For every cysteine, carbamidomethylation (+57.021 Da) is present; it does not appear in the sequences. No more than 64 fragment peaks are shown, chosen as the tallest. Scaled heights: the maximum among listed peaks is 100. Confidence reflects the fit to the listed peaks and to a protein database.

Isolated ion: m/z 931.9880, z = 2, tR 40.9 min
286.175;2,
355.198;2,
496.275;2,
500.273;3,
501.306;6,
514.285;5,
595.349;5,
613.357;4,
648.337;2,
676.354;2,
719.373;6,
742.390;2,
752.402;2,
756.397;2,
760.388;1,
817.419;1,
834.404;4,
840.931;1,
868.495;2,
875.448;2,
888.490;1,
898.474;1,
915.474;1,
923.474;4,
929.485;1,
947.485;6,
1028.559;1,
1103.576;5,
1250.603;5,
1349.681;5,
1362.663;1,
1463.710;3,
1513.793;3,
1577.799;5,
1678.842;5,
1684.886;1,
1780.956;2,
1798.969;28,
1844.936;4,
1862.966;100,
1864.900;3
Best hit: IATLDVM[+15.9949]GVLDAM[+15.9949]PEKK
Estimated confidence: 99%
PTMs: oxidation on M7 and oxidation on M13 | Elemental formula: C80H139N19O27S2 | Calculated monoisotopic mass: 1861.9529 Da | Intensity explained: 77% | Bond coverage: 12 of 16 | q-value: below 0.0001 | Source protein: OmpH family outer membrane protein (D1631_04805, A0A3M7LE65) | Position in protein: 25-41 | Measured neutral mass: 1861.961 Da | Order not shown by the fragments: L4-D5, P14-K17
Identified fragments: 286.175 is b3, 355.198 is internal-PEK, 496.275 is b5-H2O, 501.306 is y4, 514.285 is b5, 595.349 is b6-H2O, 613.357 is b6, 648.337 is y5, 719.373 is y6, 742.390 is b7-H2O, 760.388 is b7, 817.419 is b8, 834.404 is y7, 875.448 is y16++, 898.474 is b9-H2O, 923.474 is precursor-NH3++, 929.485 is y8-H2O, 947.485 is y8, 1028.559 is y9-H2O, 1103.576 is y10, 1250.603 is y11, 1349.681 is y12, 1362.663 is b13, 1513.793 is y14-CH4SO, 1577.799 is y14, 1678.842 is y15, 1862.966 is precursor

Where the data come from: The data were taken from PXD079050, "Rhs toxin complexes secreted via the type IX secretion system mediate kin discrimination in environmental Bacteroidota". The sample under study is from Chryseobacterium nematophagum. The sample: material: culture supernatant (secreted proteins); time: overnight culture; extract: TCA precipitation. The protein sample was treated with trypsin for digestion. The spectra were recorded on timsTOF HT.